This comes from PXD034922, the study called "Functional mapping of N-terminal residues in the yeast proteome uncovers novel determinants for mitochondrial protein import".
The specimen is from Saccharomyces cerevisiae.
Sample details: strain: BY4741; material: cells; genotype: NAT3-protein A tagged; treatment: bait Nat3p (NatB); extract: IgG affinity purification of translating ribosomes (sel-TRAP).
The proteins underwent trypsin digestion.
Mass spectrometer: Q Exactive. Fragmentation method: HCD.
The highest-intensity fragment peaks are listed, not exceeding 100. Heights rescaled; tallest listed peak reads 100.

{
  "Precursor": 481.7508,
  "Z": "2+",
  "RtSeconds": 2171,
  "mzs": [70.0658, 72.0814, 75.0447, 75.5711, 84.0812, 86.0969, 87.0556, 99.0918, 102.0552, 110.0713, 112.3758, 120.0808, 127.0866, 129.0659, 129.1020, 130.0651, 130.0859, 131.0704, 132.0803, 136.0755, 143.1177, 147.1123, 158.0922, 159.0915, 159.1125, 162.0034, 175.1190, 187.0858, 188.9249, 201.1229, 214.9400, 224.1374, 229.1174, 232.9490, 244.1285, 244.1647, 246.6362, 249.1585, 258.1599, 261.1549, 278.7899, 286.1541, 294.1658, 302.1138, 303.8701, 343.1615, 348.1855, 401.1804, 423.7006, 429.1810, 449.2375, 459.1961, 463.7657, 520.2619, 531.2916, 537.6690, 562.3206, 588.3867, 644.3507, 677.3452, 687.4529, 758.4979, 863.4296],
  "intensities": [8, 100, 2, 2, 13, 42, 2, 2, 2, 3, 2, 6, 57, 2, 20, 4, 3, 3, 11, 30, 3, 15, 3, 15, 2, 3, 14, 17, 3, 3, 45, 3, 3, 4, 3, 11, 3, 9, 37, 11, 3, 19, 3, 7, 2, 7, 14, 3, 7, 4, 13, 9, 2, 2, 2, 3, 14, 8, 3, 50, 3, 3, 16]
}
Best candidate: VWDLTSNK (almost certain)
Chemical formula: C43H67N11O14
Theoretical neutral mass: 961.4869 Da
Bonds covered: 7 of 7
Protein: U3 small nucleolar RNA-associated protein 15 (UTP15, Q04305)
Residues the ladder does not order: none
Peak annotations:
ion	m/z
immonium V	72.08
immonium K-NH3	84.08
immonium L/I	86.10
immonium N	87.06
y1-H2O	129.10
y1-NH3	130.09
y1	147.11
immonium W	159.09
internal-DL-CO	201.12
internal-DL	229.12
y2-NH3	244.13
a2	258.16
y2	261.15
b2	286.15
internal-WD	302.11
y3	348.19
b3	401.18
y7-NH3++	423.70
y4	449.24
y5	562.32
y6	677.35
y7	863.43